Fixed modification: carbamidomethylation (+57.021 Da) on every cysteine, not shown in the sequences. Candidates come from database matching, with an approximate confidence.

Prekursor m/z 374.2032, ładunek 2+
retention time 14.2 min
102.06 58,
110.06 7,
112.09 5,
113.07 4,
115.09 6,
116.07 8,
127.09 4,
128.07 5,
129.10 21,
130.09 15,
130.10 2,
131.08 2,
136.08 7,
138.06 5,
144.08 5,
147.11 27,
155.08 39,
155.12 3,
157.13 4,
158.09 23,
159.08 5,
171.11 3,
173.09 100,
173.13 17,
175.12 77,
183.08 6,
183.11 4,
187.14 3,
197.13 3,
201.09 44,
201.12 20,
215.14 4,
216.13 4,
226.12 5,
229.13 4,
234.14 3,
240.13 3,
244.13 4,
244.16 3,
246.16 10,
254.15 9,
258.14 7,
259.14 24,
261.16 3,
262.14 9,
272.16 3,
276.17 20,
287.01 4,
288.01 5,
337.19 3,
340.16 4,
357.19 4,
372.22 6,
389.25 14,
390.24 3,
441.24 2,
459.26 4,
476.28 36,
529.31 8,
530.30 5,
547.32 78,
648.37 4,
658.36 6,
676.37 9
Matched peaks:
Imm-E 102.06
Imm-R-17 112.09
internal AS-28 131.08
y1-17 158.09
internal AS 159.08
a2 173.09
internal SL-28 173.13
y1 175.12
b2-18 183.08
internal SL-18 183.11
internal LT-28 187.14
internal LT-18 197.13
b2 201.09
internal SL 201.12
internal LT 215.14
a3 244.13
internal ASL-18 254.15
y2-17 259.14
internal ASL 272.16
y2 276.17
y3-17 372.22
y3 389.25
y4 476.28
y5-18 529.31
y5 547.32
y6-18 658.36
y6 676.37
Ranked matches:
1. AEASLTR (confidence 99%)
Modifications: none
Mass error: -0.6 ppm
Intensity explained: 70%
Bond coverage: 6 of 6
Observed mass: 746.392 Da

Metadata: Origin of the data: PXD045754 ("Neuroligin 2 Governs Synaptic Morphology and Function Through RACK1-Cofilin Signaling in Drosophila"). organism=Drosophila melanogaster. Recorded for this sample: extract: affinity pull-down. The peptides result from digestion with trypsin. Instrument: Q Exactive, HCD.